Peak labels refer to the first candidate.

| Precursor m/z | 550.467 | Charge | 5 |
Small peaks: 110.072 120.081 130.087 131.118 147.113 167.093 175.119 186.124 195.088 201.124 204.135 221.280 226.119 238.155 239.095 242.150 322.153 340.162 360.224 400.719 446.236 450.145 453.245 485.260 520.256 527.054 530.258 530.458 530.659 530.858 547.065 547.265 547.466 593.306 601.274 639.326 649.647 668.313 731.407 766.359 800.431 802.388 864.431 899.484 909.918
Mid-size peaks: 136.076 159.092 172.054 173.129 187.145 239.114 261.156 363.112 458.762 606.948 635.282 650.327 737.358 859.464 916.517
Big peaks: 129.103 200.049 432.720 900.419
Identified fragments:
| m/z | ion |
|---|---|
| 110.07 | Imm-H |
| 129.10 | y1-18 |
| 130.09 | y1-17 |
| 136.08 | Imm-Y |
| 147.11 | y1 |
| 159.09 | Imm-W |
| 186.12 | y2-18 |
| 204.14 | y2 |
| 239.11 | b2 |
| 261.16 | y3 |
| 322.15 | y9^3 |
| 340.16 | b3 |
| 360.22 | y4 |
| 453.25 | b4 |
| 520.26 | y5 |
| 530.26 | y22^5 |
| 530.46 | y22^5+i |
| 530.66 | y22^5+2i |
| 530.86 | y22^5+3i |
| 547.07 | precursor-17^5 |
| 547.27 | precursor-17^5+i |
| 547.47 | precursor-17^5+2i |
| 606.95 | y16^3 |
| 635.28 | y6 |
| 639.33 | b5 |
| 649.65 | y17^3 |
| 802.39 | b6 |
| 909.92 | y16^2 |
Proposed sequence: THTIWYKPVREDEESNKDC(cam)VGGK (near certain, 99%)
Mods: carbamidomethylation on C19 | Explained intensity: 40% | Bonds covered: 14 of 22 | Protein: E3 ubiquitin-protein ligase TRIP12 (TRIP12, Q14669) | Position in protein: 1393-1415 | Species: Homo sapiens | Measured neutral mass: 2747.299 Da | Order not fixed by the main ion series: P8-E14, S15-K17

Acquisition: The sample derives from Homo sapiens. Recorded for this sample: material: bladder tissue; method: LC-MS/MS, Q Exactive HF. The protein sample was treated with trypsin for digestion. Dissociation method: HCD.